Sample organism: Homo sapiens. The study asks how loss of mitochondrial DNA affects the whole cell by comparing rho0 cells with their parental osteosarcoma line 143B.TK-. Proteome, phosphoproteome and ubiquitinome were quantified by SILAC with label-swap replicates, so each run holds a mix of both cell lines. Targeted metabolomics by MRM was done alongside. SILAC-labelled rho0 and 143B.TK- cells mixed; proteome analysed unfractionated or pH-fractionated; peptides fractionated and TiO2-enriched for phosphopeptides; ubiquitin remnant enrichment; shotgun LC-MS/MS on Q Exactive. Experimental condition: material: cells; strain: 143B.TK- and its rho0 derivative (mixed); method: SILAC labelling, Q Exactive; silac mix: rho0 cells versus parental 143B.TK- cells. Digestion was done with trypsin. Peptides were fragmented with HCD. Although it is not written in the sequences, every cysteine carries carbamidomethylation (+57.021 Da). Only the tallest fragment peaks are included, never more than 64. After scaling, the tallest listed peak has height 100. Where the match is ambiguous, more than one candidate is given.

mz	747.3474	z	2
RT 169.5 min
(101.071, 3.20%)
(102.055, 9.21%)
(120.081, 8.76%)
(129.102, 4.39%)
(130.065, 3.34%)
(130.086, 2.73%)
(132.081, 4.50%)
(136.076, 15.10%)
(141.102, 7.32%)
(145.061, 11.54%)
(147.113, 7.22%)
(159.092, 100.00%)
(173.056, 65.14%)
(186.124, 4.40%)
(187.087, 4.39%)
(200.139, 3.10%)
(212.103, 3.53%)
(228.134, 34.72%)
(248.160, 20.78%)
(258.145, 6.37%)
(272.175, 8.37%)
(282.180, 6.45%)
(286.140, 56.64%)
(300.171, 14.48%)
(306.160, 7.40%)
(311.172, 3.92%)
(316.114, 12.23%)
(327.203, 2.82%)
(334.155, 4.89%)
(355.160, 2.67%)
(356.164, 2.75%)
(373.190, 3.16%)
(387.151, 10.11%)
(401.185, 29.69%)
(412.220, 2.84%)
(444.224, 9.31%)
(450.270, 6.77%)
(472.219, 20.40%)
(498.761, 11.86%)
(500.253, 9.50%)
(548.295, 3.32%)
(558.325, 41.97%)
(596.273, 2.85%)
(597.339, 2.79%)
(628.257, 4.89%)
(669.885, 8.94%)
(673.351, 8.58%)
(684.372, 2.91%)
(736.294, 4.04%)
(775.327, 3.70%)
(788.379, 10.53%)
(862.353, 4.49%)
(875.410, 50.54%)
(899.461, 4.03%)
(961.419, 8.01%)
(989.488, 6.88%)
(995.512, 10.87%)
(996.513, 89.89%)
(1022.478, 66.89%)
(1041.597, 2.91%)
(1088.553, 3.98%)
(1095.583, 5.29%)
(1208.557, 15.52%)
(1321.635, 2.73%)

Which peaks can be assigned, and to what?
Imm-E (102.055), Imm-F (120.081), y1-18 (129.102), y1-17 (130.086), a1 (145.061), y1 (147.113), Imm-W (159.092), b1 (173.056), PN internal (212.103), y2 (248.160), a2 (258.145), LW-28 internal (272.175), b2 (286.140), LW internal (300.171), WF-28 internal (306.160), PNV internal (311.172), WF internal (334.155), PNVT internal (412.220), a3 (444.224), b3 (472.219), y5 (558.325), y10-17^2+ (596.273), y6 (673.351), y7 (788.379), y8 (875.410), y9 (1022.478), y10 (1208.557), y11 (1321.635)

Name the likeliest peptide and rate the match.
(+43.01)-ELWFSDDPNVTK (confidence 0.99)

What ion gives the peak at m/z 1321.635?
The signal at m/z 1321.635 corresponds to y11, namely the last 11 residues (LWFSDDPNVTK), charge 1+.

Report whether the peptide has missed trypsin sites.
Missed sites: 0.

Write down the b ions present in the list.
b1, b2 and b3.

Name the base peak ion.
That's Imm-W at m/z 159.092, in other words the immonium ion of tryptophan.